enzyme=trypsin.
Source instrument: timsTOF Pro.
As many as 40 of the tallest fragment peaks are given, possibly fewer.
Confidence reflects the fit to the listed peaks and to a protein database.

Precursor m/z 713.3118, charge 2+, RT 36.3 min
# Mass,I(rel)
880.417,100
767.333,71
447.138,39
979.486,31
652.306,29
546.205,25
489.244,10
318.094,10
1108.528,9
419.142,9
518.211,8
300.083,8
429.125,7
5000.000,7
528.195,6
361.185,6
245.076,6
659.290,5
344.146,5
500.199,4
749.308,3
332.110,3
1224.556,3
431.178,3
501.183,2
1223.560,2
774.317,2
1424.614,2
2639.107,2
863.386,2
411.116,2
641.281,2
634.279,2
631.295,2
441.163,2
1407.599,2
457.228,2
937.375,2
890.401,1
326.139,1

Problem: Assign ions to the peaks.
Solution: y7+ = 880.417 | y6+ = 767.333 | b4+ = 447.138 | y8+ = 979.486 | y5+ = 652.306 | b5+ = 546.205 | y4+ = 489.244 | b3+ = 318.094 | y9+ = 1108.528 | a4+ = 419.142 | a5+ = 518.211 | b3-H2O+ = 300.083 | b4-H2O+ = 429.125 | b5-H2O+ = 528.195 | y3+ = 361.185 | internal-DE = 245.076 | b6+ = 659.290 | internal-DEV = 344.146 | internal-SDE = 332.110 | y10+ iso1 = 1224.556 | internal-SDEV = 431.178 | y10+ = 1223.560 | b7+ = 774.317 | y7-NH3+ = 863.386 | b6-H2O+ = 641.281 | a6+ = 631.295 | internal-DEVI = 457.228 | b8+ = 937.375

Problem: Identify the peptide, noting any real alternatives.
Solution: DSDEVIDYQGER
Match confidence: confident, 99%

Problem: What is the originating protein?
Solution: Protein disulfide-isomerase (XAT740_LOCUS10350, A0A814CVK1, Adineta ricciae), residues 473 to 484 (other genes whose proteins hold it: 2).

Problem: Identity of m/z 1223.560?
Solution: What appears at m/z 1223.560 is y10+, namely the last 10 residues (DEVIDYQGER), charge 1+.

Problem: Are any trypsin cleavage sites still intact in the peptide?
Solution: None were missed.